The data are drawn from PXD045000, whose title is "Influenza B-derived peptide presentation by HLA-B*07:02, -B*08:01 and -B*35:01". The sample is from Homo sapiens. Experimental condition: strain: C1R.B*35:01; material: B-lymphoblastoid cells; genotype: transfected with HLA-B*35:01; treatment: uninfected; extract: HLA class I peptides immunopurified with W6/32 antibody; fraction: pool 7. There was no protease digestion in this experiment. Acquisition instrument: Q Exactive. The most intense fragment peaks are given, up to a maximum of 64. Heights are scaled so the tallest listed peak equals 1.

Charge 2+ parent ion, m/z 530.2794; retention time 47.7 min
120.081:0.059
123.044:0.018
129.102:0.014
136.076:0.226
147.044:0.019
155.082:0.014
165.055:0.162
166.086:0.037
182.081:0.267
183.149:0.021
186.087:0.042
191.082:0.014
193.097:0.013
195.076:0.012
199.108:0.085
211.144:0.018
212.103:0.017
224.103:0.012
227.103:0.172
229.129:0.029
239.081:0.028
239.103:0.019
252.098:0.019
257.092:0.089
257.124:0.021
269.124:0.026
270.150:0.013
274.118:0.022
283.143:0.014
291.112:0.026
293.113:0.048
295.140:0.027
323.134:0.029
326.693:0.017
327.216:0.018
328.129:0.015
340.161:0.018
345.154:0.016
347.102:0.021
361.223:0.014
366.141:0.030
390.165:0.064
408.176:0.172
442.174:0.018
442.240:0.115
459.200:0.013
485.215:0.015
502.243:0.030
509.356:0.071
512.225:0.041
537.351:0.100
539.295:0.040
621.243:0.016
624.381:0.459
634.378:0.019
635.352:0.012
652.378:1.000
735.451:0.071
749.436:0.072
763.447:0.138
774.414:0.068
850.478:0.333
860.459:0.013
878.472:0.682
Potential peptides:
1. DGIRPLPEY, probability 99%
Modified residues: none
Elemental formula: C48H74N12O15
Matched intensity: 73%
Backbone bonds with an ion: 6 of 8
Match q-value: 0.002
Order not fixed by the main ion series: D1-I3
Fragment matches: 182.081 y1, 408.176 y3, 774.414 y6, 442.240 b4, 539.295 b5, 270.150 b5 2+, 652.378 b6, 326.693 b6 2+, 749.436 b7, 878.472 b8, 293.113 y2-H2O, 390.165 y3-H2O, 635.352 b6-NH3, 860.459 b8-H2O, 624.381 a6, 850.478 a8, 183.149 internal PL-CO, 199.108 internal PE-CO, 211.144 internal PL, 227.103 internal PE, 327.216 internal GIR, 136.076 imm Y